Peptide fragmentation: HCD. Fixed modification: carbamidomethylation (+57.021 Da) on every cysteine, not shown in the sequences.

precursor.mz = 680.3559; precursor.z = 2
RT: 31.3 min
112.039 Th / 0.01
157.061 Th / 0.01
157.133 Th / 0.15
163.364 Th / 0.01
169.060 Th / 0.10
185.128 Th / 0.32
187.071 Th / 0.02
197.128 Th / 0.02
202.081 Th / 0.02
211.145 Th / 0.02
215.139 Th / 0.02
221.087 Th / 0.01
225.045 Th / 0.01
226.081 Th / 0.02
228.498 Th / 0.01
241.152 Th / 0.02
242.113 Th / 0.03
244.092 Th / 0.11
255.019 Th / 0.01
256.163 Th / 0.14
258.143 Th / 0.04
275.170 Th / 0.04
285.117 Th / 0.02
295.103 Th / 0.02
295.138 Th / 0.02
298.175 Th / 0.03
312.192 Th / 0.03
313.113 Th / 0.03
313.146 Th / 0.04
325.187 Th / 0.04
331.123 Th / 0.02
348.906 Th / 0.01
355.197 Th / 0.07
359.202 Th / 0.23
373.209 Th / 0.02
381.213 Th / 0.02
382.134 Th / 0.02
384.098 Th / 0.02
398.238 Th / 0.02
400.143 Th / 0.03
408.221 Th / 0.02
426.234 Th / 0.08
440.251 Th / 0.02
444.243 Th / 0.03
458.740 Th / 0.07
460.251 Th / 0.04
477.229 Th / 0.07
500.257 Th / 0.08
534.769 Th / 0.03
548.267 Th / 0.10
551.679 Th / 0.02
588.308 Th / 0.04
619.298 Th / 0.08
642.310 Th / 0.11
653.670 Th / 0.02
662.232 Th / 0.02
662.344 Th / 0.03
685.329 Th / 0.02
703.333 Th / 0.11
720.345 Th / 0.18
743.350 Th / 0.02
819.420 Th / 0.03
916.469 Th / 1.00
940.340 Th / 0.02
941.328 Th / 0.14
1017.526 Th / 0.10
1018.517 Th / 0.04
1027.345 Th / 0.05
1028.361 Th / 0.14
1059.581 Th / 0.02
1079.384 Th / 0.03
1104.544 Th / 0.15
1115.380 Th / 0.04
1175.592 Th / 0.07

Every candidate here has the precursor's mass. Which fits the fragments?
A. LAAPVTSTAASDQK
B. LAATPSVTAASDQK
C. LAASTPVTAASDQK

Answer C: LAASTPVTAASDQK. Matched b and y ions: 10 for A, 11 for B and 15 for C.

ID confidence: almost certain
Assignments: a2 157.13; b2 185.13; internal-PV 197.13; internal-DQ 244.09; b3 256.16; y2-17 258.14; y2 275.17; internal-TPV 298.18; internal-SDQ-18 313.11; b4-18 325.19; internal-SDQ 331.12; b5-18 426.23; internal-PVTAA 440.25; b5 444.24; y9(2+) 458.74; y4 477.23; y10-18(2+) 500.26; y5 548.27; y12(2+) 588.31; y6 619.30; y7-17 703.33; y7 720.35; y8 819.42; y9 916.47; y10 1017.53; y11 1104.54; y12 1175.59